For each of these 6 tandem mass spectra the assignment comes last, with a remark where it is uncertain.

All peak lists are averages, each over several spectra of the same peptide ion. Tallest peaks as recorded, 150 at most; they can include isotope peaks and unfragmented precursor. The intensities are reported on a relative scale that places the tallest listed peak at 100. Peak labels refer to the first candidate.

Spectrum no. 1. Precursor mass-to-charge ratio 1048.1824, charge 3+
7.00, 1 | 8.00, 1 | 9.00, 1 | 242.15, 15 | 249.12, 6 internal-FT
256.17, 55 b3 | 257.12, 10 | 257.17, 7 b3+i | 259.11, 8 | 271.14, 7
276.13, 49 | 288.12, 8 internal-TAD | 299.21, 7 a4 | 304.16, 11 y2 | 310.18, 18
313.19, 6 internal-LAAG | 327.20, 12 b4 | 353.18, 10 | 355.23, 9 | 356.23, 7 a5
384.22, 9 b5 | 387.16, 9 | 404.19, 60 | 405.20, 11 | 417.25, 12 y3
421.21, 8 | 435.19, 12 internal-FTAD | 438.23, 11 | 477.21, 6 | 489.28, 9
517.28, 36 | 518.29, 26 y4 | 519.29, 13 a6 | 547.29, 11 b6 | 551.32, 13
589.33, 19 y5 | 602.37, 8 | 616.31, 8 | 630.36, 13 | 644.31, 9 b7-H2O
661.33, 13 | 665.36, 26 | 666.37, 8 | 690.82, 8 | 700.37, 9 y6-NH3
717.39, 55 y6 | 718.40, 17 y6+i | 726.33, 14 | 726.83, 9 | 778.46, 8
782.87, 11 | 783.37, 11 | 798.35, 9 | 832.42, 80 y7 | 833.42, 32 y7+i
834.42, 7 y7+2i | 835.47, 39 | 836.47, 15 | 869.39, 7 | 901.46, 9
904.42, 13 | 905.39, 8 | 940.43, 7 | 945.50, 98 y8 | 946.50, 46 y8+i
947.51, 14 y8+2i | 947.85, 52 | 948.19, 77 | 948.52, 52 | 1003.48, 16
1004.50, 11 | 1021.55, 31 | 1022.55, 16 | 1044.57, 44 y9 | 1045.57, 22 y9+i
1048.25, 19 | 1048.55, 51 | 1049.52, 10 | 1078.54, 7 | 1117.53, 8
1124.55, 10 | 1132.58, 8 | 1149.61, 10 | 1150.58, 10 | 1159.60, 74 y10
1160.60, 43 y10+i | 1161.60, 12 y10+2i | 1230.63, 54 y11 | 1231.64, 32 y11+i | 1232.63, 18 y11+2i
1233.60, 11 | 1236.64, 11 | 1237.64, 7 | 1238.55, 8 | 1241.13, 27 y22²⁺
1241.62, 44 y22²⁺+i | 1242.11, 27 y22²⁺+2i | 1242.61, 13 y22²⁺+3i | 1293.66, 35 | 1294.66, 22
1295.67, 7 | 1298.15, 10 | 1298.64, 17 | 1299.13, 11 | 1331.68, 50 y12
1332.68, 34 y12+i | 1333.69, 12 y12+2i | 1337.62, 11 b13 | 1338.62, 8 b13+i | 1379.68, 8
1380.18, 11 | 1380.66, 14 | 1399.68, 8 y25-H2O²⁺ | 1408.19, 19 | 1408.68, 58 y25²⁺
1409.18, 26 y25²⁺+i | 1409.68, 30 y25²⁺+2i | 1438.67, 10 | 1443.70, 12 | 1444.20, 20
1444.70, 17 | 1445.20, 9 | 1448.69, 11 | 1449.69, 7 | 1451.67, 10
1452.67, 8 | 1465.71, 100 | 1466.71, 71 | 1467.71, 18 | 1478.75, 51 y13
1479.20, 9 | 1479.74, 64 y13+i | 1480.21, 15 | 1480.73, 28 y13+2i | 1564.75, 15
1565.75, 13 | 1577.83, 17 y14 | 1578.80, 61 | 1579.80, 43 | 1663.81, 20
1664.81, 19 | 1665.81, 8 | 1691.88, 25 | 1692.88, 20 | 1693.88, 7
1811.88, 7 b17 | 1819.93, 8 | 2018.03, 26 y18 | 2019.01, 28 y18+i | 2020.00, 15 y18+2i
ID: ALAAGYN(deam)PQTHPDDIVFTADVIDQATLER
Estimated confidence: 0.99
Calculated monoisotopic mass: 3141.5255 Da
Cleavages seen: 20 of 28
Protein match: Diaminopimelate decarboxylase (lysA, P00861)
Residues: 83-111

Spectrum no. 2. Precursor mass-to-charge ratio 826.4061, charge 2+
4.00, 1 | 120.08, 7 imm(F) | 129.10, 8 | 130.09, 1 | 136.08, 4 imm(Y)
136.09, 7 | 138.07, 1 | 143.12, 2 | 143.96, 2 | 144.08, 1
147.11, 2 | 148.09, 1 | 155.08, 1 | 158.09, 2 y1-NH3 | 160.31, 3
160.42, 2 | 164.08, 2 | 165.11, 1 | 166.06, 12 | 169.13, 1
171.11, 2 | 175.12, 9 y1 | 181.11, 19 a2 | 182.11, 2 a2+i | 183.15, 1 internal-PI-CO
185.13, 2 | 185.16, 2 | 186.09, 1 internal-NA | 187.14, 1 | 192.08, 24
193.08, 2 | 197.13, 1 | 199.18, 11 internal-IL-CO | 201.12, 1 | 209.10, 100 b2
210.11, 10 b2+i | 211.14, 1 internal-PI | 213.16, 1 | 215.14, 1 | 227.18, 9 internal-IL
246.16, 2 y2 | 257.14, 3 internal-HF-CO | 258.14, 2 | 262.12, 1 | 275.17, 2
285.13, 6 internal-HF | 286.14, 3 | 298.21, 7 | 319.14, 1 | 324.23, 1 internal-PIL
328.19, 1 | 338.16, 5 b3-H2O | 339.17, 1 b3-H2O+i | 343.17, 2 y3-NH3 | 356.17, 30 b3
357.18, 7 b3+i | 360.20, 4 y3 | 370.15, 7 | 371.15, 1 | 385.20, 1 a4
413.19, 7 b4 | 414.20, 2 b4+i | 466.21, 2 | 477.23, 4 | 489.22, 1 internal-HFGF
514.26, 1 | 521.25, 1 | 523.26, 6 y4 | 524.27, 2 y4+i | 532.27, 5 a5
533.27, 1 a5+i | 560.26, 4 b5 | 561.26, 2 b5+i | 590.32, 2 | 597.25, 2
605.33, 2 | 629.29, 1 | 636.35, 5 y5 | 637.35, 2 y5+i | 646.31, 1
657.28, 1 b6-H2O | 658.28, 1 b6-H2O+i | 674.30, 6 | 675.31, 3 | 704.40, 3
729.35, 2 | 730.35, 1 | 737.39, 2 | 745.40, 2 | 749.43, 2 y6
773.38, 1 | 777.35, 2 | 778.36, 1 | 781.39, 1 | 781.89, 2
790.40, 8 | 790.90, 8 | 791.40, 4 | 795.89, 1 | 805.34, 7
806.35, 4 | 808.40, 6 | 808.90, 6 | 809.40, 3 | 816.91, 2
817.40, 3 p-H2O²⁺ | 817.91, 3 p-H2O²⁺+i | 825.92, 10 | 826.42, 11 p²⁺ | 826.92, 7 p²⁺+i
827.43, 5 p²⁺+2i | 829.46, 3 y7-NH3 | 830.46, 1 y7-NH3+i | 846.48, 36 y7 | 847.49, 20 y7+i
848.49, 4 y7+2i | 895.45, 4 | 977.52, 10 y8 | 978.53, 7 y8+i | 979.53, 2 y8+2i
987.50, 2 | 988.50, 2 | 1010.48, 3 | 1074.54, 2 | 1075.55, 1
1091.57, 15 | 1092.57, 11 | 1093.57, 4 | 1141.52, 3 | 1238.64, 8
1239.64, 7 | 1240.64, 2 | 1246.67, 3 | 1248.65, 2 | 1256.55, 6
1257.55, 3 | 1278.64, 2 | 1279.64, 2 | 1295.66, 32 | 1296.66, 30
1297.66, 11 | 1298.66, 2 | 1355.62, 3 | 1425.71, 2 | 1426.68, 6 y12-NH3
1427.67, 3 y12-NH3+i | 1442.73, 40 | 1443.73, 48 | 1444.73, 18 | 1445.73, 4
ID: AHFGFN(deam)MPILYNAR
Estimated confidence: 0.99
Calculated monoisotopic mass: 1650.7977 Da
Cleavages seen: 12 of 13
Protein match: Glyoxylate/hydroxypyruvate reductase B (ghrB, P37666)
Residues: 164-177

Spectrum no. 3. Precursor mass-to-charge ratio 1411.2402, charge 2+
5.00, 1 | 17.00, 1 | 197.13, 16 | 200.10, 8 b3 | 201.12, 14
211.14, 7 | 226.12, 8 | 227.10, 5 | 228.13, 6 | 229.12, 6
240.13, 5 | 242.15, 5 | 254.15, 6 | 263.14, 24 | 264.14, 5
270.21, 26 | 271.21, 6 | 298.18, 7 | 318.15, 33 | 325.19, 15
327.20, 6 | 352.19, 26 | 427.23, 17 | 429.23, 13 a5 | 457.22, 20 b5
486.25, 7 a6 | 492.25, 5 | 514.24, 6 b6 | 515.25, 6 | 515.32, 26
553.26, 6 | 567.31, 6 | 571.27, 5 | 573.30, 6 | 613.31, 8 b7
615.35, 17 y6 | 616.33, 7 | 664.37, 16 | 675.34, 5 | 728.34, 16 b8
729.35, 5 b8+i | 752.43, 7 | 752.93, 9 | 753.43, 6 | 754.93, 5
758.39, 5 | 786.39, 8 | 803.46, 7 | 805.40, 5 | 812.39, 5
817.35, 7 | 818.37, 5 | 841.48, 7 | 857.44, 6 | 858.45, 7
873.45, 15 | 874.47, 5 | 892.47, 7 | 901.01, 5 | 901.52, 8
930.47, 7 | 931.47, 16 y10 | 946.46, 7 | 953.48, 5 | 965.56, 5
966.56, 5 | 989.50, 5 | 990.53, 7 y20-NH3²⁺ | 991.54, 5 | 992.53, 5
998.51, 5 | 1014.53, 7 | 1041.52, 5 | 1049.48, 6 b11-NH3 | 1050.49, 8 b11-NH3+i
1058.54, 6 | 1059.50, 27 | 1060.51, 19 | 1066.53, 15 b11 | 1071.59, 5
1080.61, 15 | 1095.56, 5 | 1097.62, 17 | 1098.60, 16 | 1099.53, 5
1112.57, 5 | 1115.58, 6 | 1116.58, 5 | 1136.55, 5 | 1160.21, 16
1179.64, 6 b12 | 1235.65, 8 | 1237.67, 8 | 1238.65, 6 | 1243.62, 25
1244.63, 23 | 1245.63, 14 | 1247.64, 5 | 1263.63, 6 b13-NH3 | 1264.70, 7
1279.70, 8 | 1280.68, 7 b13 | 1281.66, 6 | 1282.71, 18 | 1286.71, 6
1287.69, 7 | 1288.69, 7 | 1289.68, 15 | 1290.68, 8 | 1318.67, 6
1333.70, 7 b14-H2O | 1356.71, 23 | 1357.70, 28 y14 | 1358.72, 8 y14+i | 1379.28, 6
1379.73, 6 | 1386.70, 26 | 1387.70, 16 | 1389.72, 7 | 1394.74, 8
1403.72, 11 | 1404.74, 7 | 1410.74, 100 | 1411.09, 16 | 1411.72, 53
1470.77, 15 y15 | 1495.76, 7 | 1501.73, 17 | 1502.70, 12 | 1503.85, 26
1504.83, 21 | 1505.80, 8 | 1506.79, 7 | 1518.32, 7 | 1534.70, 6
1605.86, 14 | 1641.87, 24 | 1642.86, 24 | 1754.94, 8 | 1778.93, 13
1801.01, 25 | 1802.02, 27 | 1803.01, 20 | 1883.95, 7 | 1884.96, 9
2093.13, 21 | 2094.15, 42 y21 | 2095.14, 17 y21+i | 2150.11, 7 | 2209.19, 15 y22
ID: AGAAWGVDPQLITAIIAIESGGN(deam)PNAVSK
Estimated confidence: 0.50
Other candidates: AGAAWGVDPQ(deam)LITAIIAIESGGNPNAVSK - 0.35; AGAAWGVDPQLITAIIAIESGGNPN(deam)AVSK - 0.05
Protein match: Endo-type membrane-bound lytic murein transglycosylase A (emtA, P0C960)
Residues: 46-74

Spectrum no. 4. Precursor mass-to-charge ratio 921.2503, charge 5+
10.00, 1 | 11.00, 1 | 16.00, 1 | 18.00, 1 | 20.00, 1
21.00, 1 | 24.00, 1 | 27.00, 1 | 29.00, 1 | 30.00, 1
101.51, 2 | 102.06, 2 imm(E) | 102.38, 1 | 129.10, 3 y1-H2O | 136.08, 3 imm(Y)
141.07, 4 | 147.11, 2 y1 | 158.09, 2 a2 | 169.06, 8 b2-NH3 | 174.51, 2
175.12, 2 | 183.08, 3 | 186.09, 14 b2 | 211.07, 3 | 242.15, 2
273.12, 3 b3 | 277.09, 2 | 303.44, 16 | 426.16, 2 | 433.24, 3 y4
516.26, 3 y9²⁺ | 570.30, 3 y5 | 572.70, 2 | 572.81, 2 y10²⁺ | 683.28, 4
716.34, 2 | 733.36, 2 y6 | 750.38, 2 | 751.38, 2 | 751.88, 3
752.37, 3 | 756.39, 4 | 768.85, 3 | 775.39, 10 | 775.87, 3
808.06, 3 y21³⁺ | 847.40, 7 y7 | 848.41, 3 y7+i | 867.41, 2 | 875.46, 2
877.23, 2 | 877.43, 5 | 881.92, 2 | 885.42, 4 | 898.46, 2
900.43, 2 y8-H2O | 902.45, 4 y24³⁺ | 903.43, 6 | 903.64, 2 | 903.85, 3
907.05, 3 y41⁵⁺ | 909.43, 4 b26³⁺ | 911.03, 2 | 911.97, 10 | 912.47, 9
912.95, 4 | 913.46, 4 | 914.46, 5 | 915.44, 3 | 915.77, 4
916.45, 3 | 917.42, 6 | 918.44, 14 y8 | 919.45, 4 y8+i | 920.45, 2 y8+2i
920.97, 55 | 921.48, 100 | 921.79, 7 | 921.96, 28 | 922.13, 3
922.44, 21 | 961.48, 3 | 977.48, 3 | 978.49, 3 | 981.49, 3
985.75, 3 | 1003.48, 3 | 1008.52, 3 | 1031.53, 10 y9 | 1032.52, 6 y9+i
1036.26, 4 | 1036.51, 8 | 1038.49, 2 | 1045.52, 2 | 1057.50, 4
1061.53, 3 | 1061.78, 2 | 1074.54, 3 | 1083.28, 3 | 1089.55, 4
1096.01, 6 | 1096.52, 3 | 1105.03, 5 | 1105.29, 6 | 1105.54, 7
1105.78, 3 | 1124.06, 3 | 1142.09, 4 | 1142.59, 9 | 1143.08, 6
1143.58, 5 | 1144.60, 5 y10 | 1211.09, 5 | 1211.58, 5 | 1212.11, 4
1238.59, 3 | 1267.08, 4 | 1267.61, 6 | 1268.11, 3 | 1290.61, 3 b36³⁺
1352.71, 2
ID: ANSSTTTAAEPLKM(ox)SYVEGLLSSN(deam)QKDVLM(ox)EEIIANYHANTK
Estimated confidence: 0.45
Other candidates: AN(deam)SSTTTAAEPLKM(ox)SYVEGLLSSNQKDVLM(ox)EEIIANYHANTK - 0.45

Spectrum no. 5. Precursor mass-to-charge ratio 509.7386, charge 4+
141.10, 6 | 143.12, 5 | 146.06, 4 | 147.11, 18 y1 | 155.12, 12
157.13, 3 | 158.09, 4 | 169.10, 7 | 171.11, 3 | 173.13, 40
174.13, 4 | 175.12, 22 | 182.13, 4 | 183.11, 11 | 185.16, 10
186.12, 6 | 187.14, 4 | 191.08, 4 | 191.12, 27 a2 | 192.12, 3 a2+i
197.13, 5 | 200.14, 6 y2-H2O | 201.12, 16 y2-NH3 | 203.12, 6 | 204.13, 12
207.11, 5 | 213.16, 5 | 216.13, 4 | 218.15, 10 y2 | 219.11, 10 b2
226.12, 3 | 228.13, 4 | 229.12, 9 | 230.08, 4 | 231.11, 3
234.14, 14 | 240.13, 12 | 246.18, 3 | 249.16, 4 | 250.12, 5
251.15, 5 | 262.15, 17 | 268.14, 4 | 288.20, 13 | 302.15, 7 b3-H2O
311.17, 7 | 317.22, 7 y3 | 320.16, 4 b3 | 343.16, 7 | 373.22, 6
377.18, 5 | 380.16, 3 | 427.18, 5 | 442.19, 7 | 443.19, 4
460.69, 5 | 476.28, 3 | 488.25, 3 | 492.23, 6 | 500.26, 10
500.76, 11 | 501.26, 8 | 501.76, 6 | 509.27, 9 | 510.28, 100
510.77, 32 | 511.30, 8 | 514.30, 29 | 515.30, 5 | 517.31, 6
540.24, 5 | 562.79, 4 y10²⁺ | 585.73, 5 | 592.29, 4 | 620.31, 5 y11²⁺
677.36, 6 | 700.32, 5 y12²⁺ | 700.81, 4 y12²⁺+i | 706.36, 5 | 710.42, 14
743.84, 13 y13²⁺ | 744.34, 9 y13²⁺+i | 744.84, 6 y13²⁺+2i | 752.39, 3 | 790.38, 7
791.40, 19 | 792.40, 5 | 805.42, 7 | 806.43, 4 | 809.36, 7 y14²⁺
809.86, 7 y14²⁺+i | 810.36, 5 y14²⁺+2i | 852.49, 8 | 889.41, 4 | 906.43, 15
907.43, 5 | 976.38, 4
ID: AFTVMSC(cam)DNVREN(deam)GHVAK
Estimated confidence: 0.80
Other candidates: AFTVMSC(cam)DN(deam)VRENGHVAK - 0.20
Protein match: D-mannonate oxidoreductase (uxuB, P39160)
Residues: 179-196

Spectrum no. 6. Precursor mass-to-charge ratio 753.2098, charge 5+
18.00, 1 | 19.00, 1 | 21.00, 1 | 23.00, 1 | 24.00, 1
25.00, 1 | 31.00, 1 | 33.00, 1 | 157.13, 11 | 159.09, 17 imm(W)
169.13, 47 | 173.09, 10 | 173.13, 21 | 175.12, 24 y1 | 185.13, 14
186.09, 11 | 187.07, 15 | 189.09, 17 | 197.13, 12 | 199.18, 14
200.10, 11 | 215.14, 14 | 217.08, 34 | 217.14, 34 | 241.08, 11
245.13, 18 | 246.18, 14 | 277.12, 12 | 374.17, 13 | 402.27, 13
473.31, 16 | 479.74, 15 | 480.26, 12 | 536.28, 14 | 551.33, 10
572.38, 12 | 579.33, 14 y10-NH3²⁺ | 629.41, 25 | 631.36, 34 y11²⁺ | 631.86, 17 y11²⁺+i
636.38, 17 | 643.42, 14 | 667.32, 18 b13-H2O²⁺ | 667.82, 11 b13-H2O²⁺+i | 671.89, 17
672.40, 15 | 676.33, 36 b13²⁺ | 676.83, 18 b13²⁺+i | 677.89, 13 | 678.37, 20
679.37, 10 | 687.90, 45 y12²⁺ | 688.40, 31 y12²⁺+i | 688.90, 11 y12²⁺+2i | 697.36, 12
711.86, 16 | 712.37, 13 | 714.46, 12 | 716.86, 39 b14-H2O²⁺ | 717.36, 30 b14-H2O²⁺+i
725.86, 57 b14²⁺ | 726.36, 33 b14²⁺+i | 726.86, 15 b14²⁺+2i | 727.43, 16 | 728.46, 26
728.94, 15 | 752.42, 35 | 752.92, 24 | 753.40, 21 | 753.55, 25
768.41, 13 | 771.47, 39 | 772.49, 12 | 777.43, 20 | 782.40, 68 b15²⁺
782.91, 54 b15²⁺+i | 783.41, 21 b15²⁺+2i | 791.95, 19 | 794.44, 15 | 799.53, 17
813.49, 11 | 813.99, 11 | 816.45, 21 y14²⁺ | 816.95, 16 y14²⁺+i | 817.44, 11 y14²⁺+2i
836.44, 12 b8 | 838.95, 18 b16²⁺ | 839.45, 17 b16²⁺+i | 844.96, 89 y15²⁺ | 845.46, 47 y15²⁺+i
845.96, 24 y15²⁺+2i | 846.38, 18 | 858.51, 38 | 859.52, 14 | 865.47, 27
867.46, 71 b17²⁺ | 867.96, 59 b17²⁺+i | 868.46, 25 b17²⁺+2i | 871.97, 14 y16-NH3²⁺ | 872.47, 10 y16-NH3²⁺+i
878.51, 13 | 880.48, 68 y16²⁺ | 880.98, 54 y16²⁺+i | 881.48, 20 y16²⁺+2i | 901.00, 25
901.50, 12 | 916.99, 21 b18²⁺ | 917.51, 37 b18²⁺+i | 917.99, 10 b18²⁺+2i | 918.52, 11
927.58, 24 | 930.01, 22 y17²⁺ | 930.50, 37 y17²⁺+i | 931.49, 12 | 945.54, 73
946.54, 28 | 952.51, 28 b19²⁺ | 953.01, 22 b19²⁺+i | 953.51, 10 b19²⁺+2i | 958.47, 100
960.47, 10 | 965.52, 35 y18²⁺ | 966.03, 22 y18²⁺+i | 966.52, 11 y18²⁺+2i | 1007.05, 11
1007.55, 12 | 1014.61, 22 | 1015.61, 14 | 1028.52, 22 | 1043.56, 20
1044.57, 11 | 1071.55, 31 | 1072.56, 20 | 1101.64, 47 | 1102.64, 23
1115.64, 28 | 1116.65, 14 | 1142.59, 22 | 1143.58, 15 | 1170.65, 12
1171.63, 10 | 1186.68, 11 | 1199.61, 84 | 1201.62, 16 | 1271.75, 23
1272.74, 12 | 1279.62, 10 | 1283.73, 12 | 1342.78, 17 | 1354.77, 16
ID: AALESAHRGWGQSVIIGVAVAGQEISTRPFQLVTGR
Estimated confidence: 0.90
Calculated monoisotopic mass: 3761.0125 Da
Cleavages seen: 14 of 35
Protein match: S-(hydroxymethyl)glutathione dehydrogenase (frmA, P25437)
Residues: 272-307

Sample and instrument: In terms of species, the sample is from Escherichia coli. The experiment used HCD for fragmentation.